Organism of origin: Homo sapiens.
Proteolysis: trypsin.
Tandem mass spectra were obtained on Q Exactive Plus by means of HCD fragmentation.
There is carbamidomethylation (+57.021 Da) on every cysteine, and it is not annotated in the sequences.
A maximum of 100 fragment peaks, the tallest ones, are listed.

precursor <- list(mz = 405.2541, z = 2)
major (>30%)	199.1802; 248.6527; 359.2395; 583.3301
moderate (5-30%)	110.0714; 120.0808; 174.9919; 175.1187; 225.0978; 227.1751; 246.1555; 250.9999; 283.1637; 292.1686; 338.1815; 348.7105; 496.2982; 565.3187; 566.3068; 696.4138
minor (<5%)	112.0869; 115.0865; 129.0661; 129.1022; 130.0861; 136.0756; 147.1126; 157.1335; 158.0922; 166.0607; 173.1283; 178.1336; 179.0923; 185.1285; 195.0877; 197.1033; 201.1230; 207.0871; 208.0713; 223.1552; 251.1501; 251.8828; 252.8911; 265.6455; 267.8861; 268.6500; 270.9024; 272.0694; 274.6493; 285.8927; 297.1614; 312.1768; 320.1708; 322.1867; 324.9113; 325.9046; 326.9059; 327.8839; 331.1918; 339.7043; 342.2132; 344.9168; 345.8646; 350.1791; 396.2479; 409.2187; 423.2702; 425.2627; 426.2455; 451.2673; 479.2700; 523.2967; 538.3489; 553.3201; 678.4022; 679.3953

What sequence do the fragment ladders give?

The precursor's neutral mass is 808.494 Da, given m/z 405.2541 and charge 2+.

The y series is read from the C-terminus and starts from water plus a proton (19.018):
y1 175.1187: +156.1009 = R
y2 246.1555: +71.0368 = A
y3 359.2395: +113.0840 = L/I
y4 496.2982: +137.0587 = H
y5 583.3301: +87.0319 = S
y6 696.4138: +113.0837 = L/I
How far from the last y ion to MH+? 113.09 = L/I

The b series is read from the N-terminus and starts from a proton (1.007):
b2 227.1751: +226.1678 = maybe L/I + L/I
b4 451.2673: +224.0922 = tentatively H + S, order unknown
Step from the final b ion to the whole peptide (MH+ - H2O): 340.22 = unidentified residues

Result: LLSHLAR, 808.492 Da (calculated). These steps cannot tell L from I.

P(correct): 99%
Matched peaks:
imm. H	110.0714
imm. R-NH3	112.0869
internal LA-CO	157.1335
y1-NH3	158.0922
internal LS-CO	173.1283
y1	175.1187
internal LA	185.1285
internal SH-CO	197.1033
a2	199.1802
internal LS	201.1230
internal SH-H2O	207.0871
internal HL-CO	223.1552
internal SH	225.0978
b2	227.1751
y2	246.1555
y4²⁺	248.6527
internal HL	251.1501
y5-H2O²⁺	283.1637
y5²⁺	292.1686
internal LSH-H2O	320.1708
internal HLA	322.1867
internal LSH	338.1815
y6-H2O²⁺	339.7043
y3-NH3	342.2132
y6²⁺	348.7105
y3	359.2395
precursor-H2O²⁺	396.2479
internal SHLA	409.2187
a4	423.2702
b4	451.2673
y4-NH3	479.2700
y4	496.2982
y5-H2O	565.3187
y5-NH3	566.3068
y5	583.3301
y6-H2O	678.4022
y6	696.4138